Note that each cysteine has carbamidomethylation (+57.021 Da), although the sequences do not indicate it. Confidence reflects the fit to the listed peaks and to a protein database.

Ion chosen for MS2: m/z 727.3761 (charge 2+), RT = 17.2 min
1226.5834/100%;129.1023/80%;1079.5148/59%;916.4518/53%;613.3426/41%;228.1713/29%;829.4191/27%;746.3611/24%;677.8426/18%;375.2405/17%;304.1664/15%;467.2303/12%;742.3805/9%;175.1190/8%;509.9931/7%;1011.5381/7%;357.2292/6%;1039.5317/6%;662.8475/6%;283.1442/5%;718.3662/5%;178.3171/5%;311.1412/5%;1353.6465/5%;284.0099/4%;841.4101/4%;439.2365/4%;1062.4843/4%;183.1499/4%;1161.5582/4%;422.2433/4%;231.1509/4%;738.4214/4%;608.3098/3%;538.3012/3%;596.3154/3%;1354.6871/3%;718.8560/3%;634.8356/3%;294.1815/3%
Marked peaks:
- 175.1190: y1
- 613.3426: y5
- 742.3805: y6
- 829.4191: y7
- 916.4518: y8
- 1079.5148: y9
- 1226.5834: y10
- 1354.6871: y11
- 677.8426: y11²⁺
- 228.1713: b2
- 375.2405: b3
- 538.3012: b4
- 841.4101: b7
- 596.3154: y5-NH3
- 1062.4843: y9-NH3
- 357.2292: b3-H2O
- 608.3098: b5-NH3
- 718.3662: precursor-H2O²⁺
- 283.1442: internal FY-CO
- 311.1412: internal FY
- 439.2365: internal KFY
Peptide call: VKFYSSEPNNLR
Chance of being right: 0.99
Mass error: +1.0 ppm
Bonds covered: 8 of 11
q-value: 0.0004
From protein: Band 4.1-like protein 5 (EPB41L5, Q9HCM4)
Location: 120-131
Taxon: Homo sapiens
Measured neutral mass: 1452.738 Da
Residues whose order the peaks leave open: P8-L11

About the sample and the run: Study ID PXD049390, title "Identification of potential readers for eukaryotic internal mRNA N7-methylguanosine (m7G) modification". Taxon: Homo sapiens. Experimental condition: strain: HepG2; material: cell lysate; extract: biotinylated RNA probe streptavidin pull-down; fraction: gel band 05. Peptides were produced with trypsin as the protease. Spectra from Orbitrap Fusion Lumos.